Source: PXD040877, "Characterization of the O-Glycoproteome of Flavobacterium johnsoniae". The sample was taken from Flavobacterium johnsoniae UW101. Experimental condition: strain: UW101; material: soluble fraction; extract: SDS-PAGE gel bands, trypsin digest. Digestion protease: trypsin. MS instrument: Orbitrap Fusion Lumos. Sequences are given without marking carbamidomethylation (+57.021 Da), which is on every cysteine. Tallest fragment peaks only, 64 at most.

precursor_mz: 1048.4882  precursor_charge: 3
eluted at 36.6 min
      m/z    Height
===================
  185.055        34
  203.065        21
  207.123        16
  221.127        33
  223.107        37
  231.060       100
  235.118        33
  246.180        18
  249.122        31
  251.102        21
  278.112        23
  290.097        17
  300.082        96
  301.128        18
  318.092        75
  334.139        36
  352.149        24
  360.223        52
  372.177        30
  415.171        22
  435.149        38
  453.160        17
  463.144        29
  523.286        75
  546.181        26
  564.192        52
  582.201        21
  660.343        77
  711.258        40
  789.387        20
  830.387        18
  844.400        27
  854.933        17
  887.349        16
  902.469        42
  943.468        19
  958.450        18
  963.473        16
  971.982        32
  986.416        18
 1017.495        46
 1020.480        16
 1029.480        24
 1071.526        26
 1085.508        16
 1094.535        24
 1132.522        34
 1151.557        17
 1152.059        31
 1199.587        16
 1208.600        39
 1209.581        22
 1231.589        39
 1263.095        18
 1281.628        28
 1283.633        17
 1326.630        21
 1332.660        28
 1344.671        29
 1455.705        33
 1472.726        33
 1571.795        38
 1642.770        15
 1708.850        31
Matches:
  N[Deamidated]DSYTFLNTGSPHHVQIVDDLEHYNVK (0.98)
Mods: deamidation on N1
Chemical formula: C139H203N37O47
Theoretical neutral mass: 3142.4632 Da
Intensity explained: 76%
Bond coverage: 19 of 26
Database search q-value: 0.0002
Organism: Flavobacterium johnsoniae
Peak labels: 203.065 is a2, 207.123 is internal PH-CO, 221.127 is internal TF-CO, 223.107 is internal SY-CO, 231.060 is b2, 235.118 is internal PH, 246.180 is y2, 249.122 is internal TF, 251.102 is internal SY, 278.112 is internal YN, 290.097 is a3, 300.082 is b3-H2O, 301.128 is internal HY, 318.092 is b3, 334.139 is internal SYT-H2O, 352.149 is internal SYT, 360.223 is y3, 372.177 is internal PHH, 415.171 is internal HYN, 463.144 is b4-H2O, 523.286 is y4, 564.192 is b5-H2O, 582.201 is b5, 660.343 is y5, 711.258 is b6-H2O, 789.387 is y6, 854.933 is y14^2, 902.469 is y7, 963.473 is y16-NH3^2, 971.982 is y16^2, 1017.495 is y8, 1094.535 is y19^2, 1132.522 is y9, 1151.557 is y20^2, 1152.059 is y20^2 M+1, 1199.587 is y21-NH3^2, 1231.589 is y10, 1281.628 is y22^2, 1344.671 is y11, 1455.705 is y12-NH3, 1472.726 is y12, 1571.795 is y13, 1708.850 is y14